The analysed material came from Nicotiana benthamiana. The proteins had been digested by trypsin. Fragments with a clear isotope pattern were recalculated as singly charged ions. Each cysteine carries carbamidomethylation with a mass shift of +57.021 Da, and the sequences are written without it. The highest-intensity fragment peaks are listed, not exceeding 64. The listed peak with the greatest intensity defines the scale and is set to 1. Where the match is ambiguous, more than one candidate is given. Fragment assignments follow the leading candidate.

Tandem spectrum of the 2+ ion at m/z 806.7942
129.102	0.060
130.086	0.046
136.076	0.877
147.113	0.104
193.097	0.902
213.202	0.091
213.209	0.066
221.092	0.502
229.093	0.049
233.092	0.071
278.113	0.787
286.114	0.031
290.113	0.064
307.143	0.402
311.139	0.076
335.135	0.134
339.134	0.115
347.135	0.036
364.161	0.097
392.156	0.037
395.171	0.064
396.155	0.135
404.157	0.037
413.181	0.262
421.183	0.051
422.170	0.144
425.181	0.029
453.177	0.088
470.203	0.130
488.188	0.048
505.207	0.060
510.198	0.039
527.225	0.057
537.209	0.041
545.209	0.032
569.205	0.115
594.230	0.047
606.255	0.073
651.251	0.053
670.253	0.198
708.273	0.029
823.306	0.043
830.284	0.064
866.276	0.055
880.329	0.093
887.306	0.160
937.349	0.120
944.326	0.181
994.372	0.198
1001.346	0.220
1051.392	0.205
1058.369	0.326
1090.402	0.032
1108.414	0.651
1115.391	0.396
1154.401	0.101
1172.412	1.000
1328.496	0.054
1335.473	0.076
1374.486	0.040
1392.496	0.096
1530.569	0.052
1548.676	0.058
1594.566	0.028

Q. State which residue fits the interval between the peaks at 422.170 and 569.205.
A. Here the gap is 147.035, a match for methionine (M) with oxidation with its residue mass of 147.035.

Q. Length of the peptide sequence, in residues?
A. It has 16 residues.

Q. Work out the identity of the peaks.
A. 147.11: y1 +K; 307.14: y2 +C; 422.17: y3 +D; 569.21: y4 +M(+15.99); 670.25: y5 +T; 830.28: y6 +C; 887.31: y7 +G; 944.33: y8 +G; 1001.35: y9 +G; 1058.37: y10 +G; 1115.39: y11 +G; 1172.41: y12 +G; 1335.47: y13 +Y; 1392.50: y14 +G; 221.09: b2 +GY; 278.11: b3 +G; 129.10: y1-18; 130.09: y1-17; 290.11: y2-17; 404.16: y3-18; 505.21: y4-64; 606.26: y5-64; 823.31: y7-64; 880.33: y8-64; 937.35: y9-64; 994.37: y10-64; 1051.39: y11-64; 1108.41: y12-64; 1154.40: y12-18; 1328.50: y14-64; 1374.49: y14-18; 537.21: b6-18; 594.23: b7-18; 651.25: b8-18; 708.27: b9-18; 193.10: a2; 229.09: int(GGGG); 335.14: int(GYGG); 136.08: Y immonium

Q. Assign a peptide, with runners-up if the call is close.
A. GYGYGGGGGGCTM(+15.99)DCK (confidence 0.99)

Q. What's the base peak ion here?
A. The peak at m/z 1172.412 comes from y12, that is, the last 12 residues (GGGGGGCTMDCK), charge 1+.